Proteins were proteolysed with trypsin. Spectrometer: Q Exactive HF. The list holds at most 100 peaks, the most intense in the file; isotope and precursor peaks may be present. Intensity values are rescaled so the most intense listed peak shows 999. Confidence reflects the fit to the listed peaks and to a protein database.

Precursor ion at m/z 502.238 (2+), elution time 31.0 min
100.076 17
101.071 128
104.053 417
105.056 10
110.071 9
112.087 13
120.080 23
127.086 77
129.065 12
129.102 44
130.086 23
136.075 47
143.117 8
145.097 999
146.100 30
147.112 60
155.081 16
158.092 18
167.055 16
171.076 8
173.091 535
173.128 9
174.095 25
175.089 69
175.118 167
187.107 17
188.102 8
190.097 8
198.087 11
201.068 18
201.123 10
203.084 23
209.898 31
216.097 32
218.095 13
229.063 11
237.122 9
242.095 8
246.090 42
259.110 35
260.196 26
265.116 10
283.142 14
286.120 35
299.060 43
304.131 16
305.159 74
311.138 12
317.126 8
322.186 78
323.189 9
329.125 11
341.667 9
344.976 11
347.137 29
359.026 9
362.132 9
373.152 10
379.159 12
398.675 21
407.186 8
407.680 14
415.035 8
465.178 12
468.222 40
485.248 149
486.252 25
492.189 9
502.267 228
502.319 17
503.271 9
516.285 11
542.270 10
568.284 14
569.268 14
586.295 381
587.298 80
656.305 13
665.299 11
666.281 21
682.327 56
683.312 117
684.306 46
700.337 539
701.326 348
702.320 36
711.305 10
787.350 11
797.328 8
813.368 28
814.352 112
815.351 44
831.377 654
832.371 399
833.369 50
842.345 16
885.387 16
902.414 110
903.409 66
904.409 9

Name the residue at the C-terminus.
Arginine (R)

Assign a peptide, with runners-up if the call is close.
TAMNTYFR, 99%

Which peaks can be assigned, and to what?
- 145.097: a2
- 831.377: y6
- 700.337: y5
- 173.091: b2
- 104.053: imm(M)
- 586.295: y4
- 175.118: y1
- 485.248: y3
- 683.312: y5-NH3
- 814.352: y6-NH3
- 902.414: y7
- 587.298: y4 13C
- 322.186: y2
- 305.159: y2-NH3
- 175.089: internal-AM-CO
- 682.327: y5-H2O
- 136.075: imm(Y)
- 815.351: y6-NH3 13C
- 246.090: internal-MN
- 468.222: y3-NH3
- 286.120: b3-H2O
- 216.097: internal-NT
- 146.100: a2 13C
- 347.137: internal-MNT
- 813.368: y6-H2O
- 174.095: b2 13C
- 486.252: y3 13C
- 203.084: internal-AM
- 120.080: imm(F)
- 158.092: y1-NH3
- 155.081: b2-H2O
- 304.131: b3
- 885.387: y7-NH3
- 568.284: y4-H2O
- 569.268: y4-NH3
- 407.680: y6-NH3(2+)
- 283.142: internal-YF-CO
- 218.095: internal-MN-CO
- 112.087: imm(R-NH3)
- 379.159: internal-NTY
- 311.138: internal-YF
- 198.087: internal-NT-H2O
- 329.125: internal-MNT-H2O
- 105.056: imm(M) 13C
- 265.116: internal-TY
- 237.122: internal-TY-CO
- 341.667: y5-H2O(2+)
- 323.189: y2 13C
- 317.126: internal-AMN
- 188.102: internal-NT-CO
- 407.186: y6-H2O(2+)

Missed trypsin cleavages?
No missed sites.

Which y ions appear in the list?
y1, y2, y3, y4, y5, y6 and y7.

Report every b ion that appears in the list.
b2 and b3.